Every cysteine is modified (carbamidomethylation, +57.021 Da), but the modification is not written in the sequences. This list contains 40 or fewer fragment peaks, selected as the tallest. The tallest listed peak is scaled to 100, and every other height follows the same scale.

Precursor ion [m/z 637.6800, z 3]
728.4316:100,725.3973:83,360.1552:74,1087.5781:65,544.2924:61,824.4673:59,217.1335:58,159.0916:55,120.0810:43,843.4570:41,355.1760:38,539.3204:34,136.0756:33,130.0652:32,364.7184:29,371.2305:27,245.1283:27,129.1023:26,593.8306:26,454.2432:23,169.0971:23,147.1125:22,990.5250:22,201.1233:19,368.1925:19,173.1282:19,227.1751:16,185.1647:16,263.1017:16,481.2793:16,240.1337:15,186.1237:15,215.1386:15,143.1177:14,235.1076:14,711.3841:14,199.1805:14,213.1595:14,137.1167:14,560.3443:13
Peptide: KEIPAWVPFDPAAQITK
ID confidence: 0.99
PTMs: none
Chemical formula: C91H139N21O24
Matched intensity: 82%
Species: Homo sapiens
Order taken from the database: K1-I3, P4-A5, P11-A12, A13-T16
Assignments: 728.4316 = y7; 725.3973 = b6; 360.1552 = internal PFD; 1087.5781 = y10; 544.2924 = y10++; 824.4673 = b7; 217.1335 = internal PF-CO; 159.0916 = immonium W; 120.0810 = immonium F; 843.4570 = y8; 355.1760 = internal PAW; 539.3204 = b5; 364.7184 = y7++; 371.2305 = b3; 245.1283 = internal PF; 129.1023 = y1-H2O; 593.8306 = y11++; 454.2432 = internal PAWV; 169.0971 = internal PA; 147.1125 = y1; 990.5250 = y9; 368.1925 = internal PAAQ; 263.1017 = internal FD; 481.2793 = internal PAAQI; 240.1337 = b2-H2O; 215.1386 = internal IT; 235.1076 = internal FD-CO; 560.3443 = y5

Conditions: The sample originates from Homo sapiens. Experimental condition: material: prostate tissue, formalin-fixed paraffin-embedded; method: Super-SILAC spike-in standard, SAX fractionation, Q Exactive; extract: whole cell protein extract, FASP digest. Fragmentation: HCD.